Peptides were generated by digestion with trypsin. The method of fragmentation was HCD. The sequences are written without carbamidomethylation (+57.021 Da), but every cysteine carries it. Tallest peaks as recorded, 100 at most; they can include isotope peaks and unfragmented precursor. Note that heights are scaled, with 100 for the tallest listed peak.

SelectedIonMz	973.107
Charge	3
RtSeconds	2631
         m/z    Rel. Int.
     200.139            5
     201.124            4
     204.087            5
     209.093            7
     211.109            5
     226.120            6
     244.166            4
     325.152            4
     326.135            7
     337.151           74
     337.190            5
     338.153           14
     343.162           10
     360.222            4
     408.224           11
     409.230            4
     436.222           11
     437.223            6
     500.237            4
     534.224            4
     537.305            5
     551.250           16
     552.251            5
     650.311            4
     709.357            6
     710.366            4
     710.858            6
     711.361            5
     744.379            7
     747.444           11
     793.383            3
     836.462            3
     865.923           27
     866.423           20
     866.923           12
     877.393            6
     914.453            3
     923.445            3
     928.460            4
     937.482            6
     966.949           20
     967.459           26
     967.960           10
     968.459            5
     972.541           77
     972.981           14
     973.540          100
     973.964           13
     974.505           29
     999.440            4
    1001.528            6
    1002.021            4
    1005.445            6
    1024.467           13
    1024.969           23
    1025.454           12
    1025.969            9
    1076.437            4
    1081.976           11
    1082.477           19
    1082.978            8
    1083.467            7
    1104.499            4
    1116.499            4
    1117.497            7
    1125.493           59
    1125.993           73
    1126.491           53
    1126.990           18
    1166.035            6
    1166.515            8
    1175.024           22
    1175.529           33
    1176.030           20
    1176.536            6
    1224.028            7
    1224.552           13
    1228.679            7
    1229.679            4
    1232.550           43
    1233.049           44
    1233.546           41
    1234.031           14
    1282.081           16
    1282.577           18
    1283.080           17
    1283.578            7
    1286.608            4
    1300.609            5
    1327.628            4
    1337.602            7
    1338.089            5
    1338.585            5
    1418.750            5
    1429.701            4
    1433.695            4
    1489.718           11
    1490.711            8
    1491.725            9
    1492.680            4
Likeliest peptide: EPQVDVSDDSDNEAVEQELTEEQRR
Posterior probability: 90%
Matched intensity: 62%
Cleavages seen: 10 of 24
Interpreted peaks:
209.093	b2-H2O
226.120	int. PQ
337.151	b3-H2O
338.153	b3-H2O isotope
343.162	int. QVD
436.222	b4-H2O
437.223	b4-H2O isotope
500.237	int. EQEL
551.250	b5-H2O
552.251	b5-H2O isotope
650.311	b6-H2O
744.379	y12++
865.923	y14++
866.423	y14++ isotope
866.923	y14++ 2nd isotope
923.445	y15++
966.949	y16++
967.459	y16++ isotope
967.960	y16++ 2nd isotope
968.459	y16++ 3rd isotope
1024.467	y17++
1024.969	y17++ isotope
1081.976	y18++
1082.477	y18++ isotope
1082.978	y18++ 2nd isotope
1116.499	y19-H2O++
1125.493	y19++
1125.993	y19++ isotope
1126.491	y19++ 2nd isotope
1126.990	y19++ 3rd isotope
1166.035	y20-H2O++
1166.515	y20-NH3++
1175.024	y20++
1175.529	y20++ isotope
1176.030	y20++ 2nd isotope
1176.536	y20++ 3rd isotope
1224.028	y21-NH3++
1232.550	y21++
1233.049	y21++ isotope
1233.546	y21++ 2nd isotope
1282.081	y22++
1282.577	y22++ isotope
1283.080	y22++ 2nd isotope
1283.578	y22++ 3rd isotope
1300.609	y10-NH3
1337.602	y23-NH3++